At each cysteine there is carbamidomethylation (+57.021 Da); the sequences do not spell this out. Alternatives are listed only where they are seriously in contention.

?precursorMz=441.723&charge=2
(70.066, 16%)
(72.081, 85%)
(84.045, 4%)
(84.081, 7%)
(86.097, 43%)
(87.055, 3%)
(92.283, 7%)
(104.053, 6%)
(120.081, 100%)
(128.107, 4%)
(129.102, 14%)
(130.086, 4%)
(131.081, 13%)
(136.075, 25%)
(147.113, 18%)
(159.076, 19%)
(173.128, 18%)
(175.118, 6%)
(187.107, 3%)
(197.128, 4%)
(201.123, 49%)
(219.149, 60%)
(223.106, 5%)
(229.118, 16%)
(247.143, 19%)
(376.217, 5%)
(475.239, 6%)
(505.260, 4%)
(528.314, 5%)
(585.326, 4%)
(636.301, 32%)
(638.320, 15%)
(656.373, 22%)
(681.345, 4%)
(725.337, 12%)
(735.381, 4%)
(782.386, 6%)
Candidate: FVMEASAK
Est. probability: 99%
Alternatives: none
Modified residues: none; Cleavages seen: 4 of 7; Measured neutral mass: 881.431 Da
Annotation: 72.081: imm(V) | 84.045: imm(E-H2O) | 84.081: imm(K-NH3) | 104.053: imm(M) | 120.081: imm(F) | 129.102: y1-H2O | 130.086: y1-NH3 | 131.081: AS-CO internal | 147.113: y1 | 159.076: AS internal | 201.123: y2-NH3 | 219.149: a2 | 247.143: b2 | 376.217: y4 | 505.260: y5 | 636.301: y6

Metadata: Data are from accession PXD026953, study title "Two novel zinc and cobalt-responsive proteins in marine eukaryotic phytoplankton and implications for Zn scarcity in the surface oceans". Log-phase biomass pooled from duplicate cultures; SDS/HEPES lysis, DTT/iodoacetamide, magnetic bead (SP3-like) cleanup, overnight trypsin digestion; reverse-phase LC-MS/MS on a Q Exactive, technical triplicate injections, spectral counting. For digestion, trypsin was used. Acquisition was done on Q Exactive.